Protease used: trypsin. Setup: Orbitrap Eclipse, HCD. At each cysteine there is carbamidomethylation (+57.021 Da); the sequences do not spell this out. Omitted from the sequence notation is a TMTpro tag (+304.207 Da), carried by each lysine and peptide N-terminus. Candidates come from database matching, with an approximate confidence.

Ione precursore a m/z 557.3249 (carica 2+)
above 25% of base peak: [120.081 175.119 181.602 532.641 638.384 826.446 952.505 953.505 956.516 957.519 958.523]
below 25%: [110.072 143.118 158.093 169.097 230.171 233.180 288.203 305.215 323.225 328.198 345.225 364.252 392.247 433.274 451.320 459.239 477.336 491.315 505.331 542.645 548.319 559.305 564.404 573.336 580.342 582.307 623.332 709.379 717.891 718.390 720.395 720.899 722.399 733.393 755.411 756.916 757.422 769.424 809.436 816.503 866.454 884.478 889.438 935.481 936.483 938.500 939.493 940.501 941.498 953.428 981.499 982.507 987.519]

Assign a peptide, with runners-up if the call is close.
SVFMGLR, 99%

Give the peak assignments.
y1 175.119, y2 288.203, y3 345.225, y5 623.332, y6 722.399, b1 392.247, b2 491.315, b3 638.384, b4 769.424, b5 826.446, y1-NH3 158.093, y3-NH3 328.198, y4-NH3 459.239, a1 364.252, precursor-H2O++ 548.319, F immonium 120.081, intact tag 305.215

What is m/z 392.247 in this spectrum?
That peak, m/z 392.247, is b1: the first residue (S), charge 1+.

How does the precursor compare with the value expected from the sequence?
Taking 557.3241 as the calculated m/z, the error equals +1.4 ppm.